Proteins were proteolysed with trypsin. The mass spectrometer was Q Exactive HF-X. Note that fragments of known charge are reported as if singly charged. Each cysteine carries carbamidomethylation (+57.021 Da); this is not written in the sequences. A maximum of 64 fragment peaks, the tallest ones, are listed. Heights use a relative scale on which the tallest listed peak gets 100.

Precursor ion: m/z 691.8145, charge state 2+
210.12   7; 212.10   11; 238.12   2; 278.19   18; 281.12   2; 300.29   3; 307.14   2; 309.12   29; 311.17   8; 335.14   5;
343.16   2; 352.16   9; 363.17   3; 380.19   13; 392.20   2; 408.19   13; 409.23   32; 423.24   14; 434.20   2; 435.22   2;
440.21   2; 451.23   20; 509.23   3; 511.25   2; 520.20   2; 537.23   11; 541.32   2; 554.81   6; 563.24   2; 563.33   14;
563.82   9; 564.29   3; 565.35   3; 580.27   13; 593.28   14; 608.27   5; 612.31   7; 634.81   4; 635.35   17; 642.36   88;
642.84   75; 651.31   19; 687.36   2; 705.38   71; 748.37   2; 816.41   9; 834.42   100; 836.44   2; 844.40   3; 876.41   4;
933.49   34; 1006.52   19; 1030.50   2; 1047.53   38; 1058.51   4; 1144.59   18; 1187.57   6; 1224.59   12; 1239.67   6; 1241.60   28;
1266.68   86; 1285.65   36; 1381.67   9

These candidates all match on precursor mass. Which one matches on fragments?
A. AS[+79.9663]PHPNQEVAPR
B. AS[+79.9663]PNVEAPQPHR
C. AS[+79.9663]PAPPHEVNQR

Option B, AS[+79.9663]PNVEAPQPHR. The counts of b and y ions that match are 2 for A, 6 for B and 2 for C.

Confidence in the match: 0.99
Marked peaks:
- 409.23: y3
- 705.38: y6
- 834.42: y7
- 933.49: y8
- 1047.53: y9
- 1144.59: y10
- 392.20: y3-NH3
- 816.41: y7-H2O
- 1030.50: y9-NH3
- 564.29: y10-NH3^2
- 238.12: b3-H3PO4
- 352.16: b4-H3PO4
- 451.23: b5-H3PO4
- 580.27: b6-H3PO4
- 651.31: b7-H3PO4
- 748.37: b8-H3PO4
- 212.10: PN internal
- 311.17: PNV internal
- 343.16: NVE internal
- 511.25: PNVEA internal